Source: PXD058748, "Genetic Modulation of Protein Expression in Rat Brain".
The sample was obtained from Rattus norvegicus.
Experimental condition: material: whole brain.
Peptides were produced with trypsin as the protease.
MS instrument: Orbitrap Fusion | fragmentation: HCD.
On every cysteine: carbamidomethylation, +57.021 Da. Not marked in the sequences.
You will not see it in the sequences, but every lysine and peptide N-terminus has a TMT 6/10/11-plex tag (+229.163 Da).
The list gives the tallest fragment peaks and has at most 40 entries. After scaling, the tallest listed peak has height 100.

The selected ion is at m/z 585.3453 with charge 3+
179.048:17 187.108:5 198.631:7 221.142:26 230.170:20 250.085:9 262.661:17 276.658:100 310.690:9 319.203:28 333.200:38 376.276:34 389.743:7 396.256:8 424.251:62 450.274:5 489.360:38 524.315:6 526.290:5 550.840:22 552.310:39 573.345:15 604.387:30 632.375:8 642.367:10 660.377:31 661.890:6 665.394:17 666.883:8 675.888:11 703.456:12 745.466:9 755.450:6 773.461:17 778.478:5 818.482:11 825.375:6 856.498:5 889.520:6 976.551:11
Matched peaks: 276.658 [b3²⁺], 424.251 [b2], 552.310 [b3], 333.200 [b4²⁺], 489.360 [y2], 376.276 [y1], 604.387 [y3], 230.170 [intact tag], 665.394 [b4], 703.456 [y4], 976.551 [y7], 818.482 [y5], 396.256 [a2], 389.743 [b5²⁺], 524.315 [a3], 889.520 [y6], 526.290 [b8²⁺], 778.478 [b5]
Call: GHQLLSADVDIK (near certain)
Modified residues: only the fixed ones | Theoretical neutral mass: 1753.0140 Da | Error: +0.1 ppm | Share of listed intensity explained: 62% | Cleavages seen: 10 of 11 | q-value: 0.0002 | Order not shown by the fragments: G1-H2